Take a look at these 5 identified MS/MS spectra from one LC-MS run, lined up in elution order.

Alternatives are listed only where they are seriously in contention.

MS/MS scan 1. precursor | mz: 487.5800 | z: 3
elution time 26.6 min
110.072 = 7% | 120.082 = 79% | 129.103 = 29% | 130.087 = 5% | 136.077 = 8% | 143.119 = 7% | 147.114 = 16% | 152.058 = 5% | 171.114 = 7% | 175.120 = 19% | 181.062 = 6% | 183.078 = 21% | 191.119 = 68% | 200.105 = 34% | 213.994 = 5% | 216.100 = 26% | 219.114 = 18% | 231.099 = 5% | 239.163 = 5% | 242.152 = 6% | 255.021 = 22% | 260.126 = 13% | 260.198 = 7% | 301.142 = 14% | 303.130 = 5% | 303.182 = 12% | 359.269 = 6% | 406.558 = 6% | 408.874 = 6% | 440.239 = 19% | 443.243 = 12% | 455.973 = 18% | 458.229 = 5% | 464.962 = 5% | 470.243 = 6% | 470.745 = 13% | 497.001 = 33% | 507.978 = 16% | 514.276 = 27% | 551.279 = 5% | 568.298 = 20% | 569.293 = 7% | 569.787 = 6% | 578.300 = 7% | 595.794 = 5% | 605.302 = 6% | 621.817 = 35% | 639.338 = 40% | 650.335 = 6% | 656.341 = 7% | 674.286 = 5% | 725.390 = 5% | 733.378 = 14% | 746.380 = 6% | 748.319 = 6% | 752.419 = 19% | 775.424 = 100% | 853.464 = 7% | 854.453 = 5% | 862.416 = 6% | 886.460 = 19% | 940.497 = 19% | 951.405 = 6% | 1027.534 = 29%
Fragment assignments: 175.120 [y1 +R], 303.182 [y2 +Q], 440.239 [y3 +H], 568.298 [y4 +Q], 639.338 [y5 +A], 752.419 [y6 +L], 853.464 [y7 +T], 940.497 [y8 +S], 1027.534 [y9 +S], 514.276 [y9^2], 578.300 [y10^2 +Q], 621.817 [y11^2 +S], 219.114 [b2 +AF], 569.293 [y10-H2O^2], 569.787 [y10-NH3^2], 191.119 [a2], 200.105 [int AQ], 216.100 [int SQ], 303.130 [int SQS], 110.072 [imm H], 120.082 [imm F]
Possible peptides:
#1 AFSQSSTLAQHQR, probability 90%

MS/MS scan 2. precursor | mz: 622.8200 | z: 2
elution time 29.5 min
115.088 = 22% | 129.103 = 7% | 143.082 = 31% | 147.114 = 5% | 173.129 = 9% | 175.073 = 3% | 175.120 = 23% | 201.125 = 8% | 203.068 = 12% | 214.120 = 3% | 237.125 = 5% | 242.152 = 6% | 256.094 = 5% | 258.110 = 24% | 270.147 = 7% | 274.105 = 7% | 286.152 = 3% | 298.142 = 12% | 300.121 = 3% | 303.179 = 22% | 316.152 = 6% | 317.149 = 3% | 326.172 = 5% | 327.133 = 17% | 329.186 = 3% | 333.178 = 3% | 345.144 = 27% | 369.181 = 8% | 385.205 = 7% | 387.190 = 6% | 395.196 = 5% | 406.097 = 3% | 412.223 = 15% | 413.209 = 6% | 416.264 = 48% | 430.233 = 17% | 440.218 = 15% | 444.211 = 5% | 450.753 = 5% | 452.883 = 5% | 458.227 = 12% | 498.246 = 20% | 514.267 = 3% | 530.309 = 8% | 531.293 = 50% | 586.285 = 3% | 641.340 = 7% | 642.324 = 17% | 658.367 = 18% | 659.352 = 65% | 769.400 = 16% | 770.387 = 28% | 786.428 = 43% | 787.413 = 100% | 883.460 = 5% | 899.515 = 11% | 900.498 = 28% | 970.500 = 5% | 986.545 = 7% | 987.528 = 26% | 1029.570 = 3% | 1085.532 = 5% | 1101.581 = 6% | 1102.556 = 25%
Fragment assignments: 175.120 [y1 +R], 303.179 [y2 +Q], 416.264 [y3 +L], 531.293 [y4 +N[Deamidated]], 659.352 [y5 +Q], 787.413 [y6 +Q], 900.498 [y7 +L], 450.753 [y7^2], 987.528 [y8 +S], 1102.556 [y9 +D], 143.082 [b2 +AA], 258.110 [b3 +D], 345.144 [b4 +S], 458.227 [b5 +L], 586.285 [b6 +Q], 286.152 [y2-NH3], 514.267 [y4-NH3], 642.324 [y5-NH3], 770.387 [y6-NH3], 970.500 [y8-NH3], 1085.532 [y9-NH3], 327.133 [b4-H2O], 440.218 [b5-H2O], 115.088 [a2], 317.149 [a4], 430.233 [a5], 173.129 [int SL-CO], 175.073 [int DS-CO], 201.125 [int SL], 203.068 [int DS], 242.152 [int LQ], 256.094 [int ADS-H2O], 274.105 [int ADS], 298.142 [int DSL-H2O], 316.152 [int DSL], 329.186 [int SLQ], 387.190 [int ADSL], 444.211 [int DSLQ]
Possible peptides:
#1 AADSLQQN[Deamidated]LQR, probability 98%

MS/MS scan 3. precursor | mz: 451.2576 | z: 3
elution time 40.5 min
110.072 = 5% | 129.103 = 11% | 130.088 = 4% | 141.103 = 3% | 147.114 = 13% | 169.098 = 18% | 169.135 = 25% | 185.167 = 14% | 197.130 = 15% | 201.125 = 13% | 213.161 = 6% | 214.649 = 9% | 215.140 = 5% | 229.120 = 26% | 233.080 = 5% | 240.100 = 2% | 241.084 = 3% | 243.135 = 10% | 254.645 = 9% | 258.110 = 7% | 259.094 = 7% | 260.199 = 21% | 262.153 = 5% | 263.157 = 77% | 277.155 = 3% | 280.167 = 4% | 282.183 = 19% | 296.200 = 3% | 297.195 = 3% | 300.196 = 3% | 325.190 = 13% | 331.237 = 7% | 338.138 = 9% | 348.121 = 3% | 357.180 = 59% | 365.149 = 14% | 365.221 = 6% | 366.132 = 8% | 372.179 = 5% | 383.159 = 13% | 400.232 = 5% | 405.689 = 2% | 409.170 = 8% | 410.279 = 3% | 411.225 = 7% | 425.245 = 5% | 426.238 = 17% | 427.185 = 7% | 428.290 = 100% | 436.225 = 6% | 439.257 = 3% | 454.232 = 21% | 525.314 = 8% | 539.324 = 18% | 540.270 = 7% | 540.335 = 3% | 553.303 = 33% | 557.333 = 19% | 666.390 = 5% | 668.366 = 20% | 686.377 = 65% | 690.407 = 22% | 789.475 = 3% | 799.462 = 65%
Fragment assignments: 147.114 [y1 +K], 260.199 [y2 +L], 331.237 [y3 +A], 428.290 [y4 +P], 214.649 [y4^2], 557.333 [y5 +E], 686.377 [y6 +E], 799.462 [y7 +I], 400.232 [y7^2], 229.120 [b2 +VE], 357.180 [b3 +Q], 454.232 [b4 +P], 553.303 [b5 +V], 666.390 [b6 +I], 129.103 [y1-H2O], 130.088 [y1-NH3], 410.279 [y4-H2O], 539.324 [y5-H2O], 668.366 [y6-H2O], 436.225 [b4-H2O], 201.125 [a2], 426.238 [a4], 141.103 [int PA-CO], 169.098 [int PA], 169.135 [int PV-CO], 185.167 [int VI-CO], 197.130 [int PV], 213.161 [int VI], 215.140 [int IE-CO], 240.100 [int EQ-H2O], 241.084 [int EE-H2O], 243.135 [int IE], 258.110 [int EQ], 259.094 [int EE], 282.183 [int PAL], 325.190 [int QPV], 372.179 [int IEE], 411.225 [int EPAL], 427.185 [int EEPA], 439.257 [int PVIE]
Possible peptides:
#1 VEQPVIEEPALK, probability 99%

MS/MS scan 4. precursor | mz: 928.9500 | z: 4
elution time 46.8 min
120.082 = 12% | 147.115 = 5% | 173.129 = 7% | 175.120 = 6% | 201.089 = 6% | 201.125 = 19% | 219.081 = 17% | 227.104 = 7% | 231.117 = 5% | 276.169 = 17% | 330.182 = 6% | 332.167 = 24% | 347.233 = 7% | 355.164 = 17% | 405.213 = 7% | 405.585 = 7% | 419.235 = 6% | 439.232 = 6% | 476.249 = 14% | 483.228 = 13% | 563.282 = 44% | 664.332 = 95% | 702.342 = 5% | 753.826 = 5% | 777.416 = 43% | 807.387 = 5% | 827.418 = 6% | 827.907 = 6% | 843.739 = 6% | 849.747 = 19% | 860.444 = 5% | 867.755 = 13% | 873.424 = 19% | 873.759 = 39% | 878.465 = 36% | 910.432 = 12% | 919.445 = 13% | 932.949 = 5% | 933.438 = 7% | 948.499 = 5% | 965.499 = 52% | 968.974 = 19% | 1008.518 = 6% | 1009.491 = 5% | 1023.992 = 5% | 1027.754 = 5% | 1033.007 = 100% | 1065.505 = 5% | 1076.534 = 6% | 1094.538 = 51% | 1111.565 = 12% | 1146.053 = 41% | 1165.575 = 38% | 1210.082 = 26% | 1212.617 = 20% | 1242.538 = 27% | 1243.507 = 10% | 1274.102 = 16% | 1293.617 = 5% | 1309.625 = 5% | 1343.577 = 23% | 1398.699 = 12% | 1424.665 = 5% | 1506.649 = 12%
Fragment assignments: 175.120 [y1 +R], 276.169 [y2 +T], 405.213 [y3 +E], 476.249 [y4 +A], 563.282 [y5 +S], 664.332 [y6 +T], 777.416 [y7 +L], 878.465 [y8 +T], 965.499 [y9 +S], 1094.538 [y10 +E], 1165.575 [y11 +A], 201.125 [b2 +LS], 419.235 [b4 +FA], 827.418 [b15^2], 968.974 [b18^2 +PAD], 1033.007 [b19^2 +Q], 1146.053 [b21^2 +PE], 1210.082 [b22^2 +Q], 1274.102 [b23^2 +Q], 849.747 [b23^3], 1309.625 [b24^2 +A], 873.424 [b24^3], 860.444 [y8-H2O], 1076.534 [y10-H2O], 702.342 [y13-H2O^2], 330.182 [b3-H2O], 1023.992 [b19-H2O^2], 173.129 [a2], 201.089 [int AE], 227.104 [int EP], 355.164 [int QPE], 120.082 [imm F], 873.759 [b24^3 iso1]
Possible peptides:
#1 LSFASETPLEKEPHSPADQPEQQAESTLTSAETR with an M+1 precursor, probability 85%
#2 LSFASETPLEKEPHSPADQPEQQ[Deamidated]AESTLTSAETR, probability 5%

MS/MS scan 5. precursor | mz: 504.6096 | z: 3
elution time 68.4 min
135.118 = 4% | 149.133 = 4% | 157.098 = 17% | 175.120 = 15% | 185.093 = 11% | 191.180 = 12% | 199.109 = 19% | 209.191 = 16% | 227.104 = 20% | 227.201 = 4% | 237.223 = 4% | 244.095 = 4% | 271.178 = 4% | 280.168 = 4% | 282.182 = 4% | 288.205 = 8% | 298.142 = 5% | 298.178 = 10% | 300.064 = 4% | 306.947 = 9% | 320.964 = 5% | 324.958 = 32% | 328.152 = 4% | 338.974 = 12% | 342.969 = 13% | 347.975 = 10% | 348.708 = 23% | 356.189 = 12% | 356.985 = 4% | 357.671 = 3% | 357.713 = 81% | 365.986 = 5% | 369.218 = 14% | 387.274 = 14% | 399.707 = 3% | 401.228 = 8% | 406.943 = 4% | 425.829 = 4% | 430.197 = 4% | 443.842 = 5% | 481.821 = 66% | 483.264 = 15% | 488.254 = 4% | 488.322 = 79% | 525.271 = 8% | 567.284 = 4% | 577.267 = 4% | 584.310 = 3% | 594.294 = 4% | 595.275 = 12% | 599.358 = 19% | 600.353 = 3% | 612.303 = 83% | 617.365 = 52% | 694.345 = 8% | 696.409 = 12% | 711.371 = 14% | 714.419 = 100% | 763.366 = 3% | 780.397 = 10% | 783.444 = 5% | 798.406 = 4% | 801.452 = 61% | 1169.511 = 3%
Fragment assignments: 175.120 [y1 +R], 288.205 [y2 +L], 387.274 [y3 +V], 488.322 [y4 +T], 617.365 [y5 +E], 714.419 [y6 +P], 357.713 [y6^2], 801.452 [y7 +S], 401.228 [y7^2], 185.093 [b2 +SP], 298.178 [b3 +L], 369.218 [b4 +A], 483.264 [b5 +N], 612.303 [b6 +E], 711.371 [b7 +V], 798.406 [b8 +S], 271.178 [y2-NH3], 599.358 [y5-H2O], 696.409 [y6-H2O], 348.708 [y6-H2O^2], 783.444 [y7-H2O], 280.168 [b3-H2O], 594.294 [b6-H2O], 595.275 [b6-NH3], 694.345 [b7-NH3], 780.397 [b8-H2O], 157.098 [a2], 584.310 [a6], 199.109 [int PE-CO], 227.104 [int PE], 244.095 [int NE], 282.182 [int PLA], 328.152 [int PET], 430.197 [int NEVS], 525.271 [int PLANE]
Possible peptides:
#1 SPLANEVSPETVLR, probability 98%

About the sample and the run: Taxonomy: Homo sapiens. Enzymatic digestion was performed using trypsin. Fragmentation | HCD.